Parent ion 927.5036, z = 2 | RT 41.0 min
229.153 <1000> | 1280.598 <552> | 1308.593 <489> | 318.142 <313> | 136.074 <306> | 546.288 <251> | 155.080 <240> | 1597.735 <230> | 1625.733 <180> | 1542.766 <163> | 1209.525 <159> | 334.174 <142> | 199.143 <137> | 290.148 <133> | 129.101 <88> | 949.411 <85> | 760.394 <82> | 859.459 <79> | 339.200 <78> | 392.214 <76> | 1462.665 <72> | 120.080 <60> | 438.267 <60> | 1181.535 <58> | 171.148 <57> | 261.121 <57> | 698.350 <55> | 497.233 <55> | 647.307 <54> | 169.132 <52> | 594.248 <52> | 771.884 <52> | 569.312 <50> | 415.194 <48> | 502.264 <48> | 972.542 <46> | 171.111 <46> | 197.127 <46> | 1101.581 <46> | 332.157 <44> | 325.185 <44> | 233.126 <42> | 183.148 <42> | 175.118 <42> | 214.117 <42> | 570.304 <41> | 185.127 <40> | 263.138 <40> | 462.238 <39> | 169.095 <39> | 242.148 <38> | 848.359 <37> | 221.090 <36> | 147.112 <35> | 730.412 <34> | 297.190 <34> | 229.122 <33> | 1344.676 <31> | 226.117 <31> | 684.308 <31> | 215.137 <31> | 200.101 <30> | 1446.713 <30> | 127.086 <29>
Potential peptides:
#1 VVIPTNEELVIAQDASR	high, 90%
Mods: none
Molecular formula: C80H136N22O28
Precursor mass error: +1.7 ppm
Matched intensity: 12%
Bond coverage: 9 of 16
Order taken from the database: P4-T5, N6-E7, A12-S16
Peak assignments: 175.118 [y1] | 647.307 [y6] | 760.394 [y7] | 859.459 [y8] | 972.542 [y9] | 1101.581 [y10] | 1344.676 [y12] | 1542.766 [y14] | 771.884 [y14(2+)] | 199.143 [b2] | 171.148 [a2]

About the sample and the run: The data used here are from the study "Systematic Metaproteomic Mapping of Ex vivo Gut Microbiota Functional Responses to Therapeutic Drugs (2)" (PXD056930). Sample conditions: organism: human gut metagenome; material: feces (ex vivo cultured gut microbiota). Digestion of the proteins employed trypsin. Acquisition: HCD on Orbitrap Exploris 480.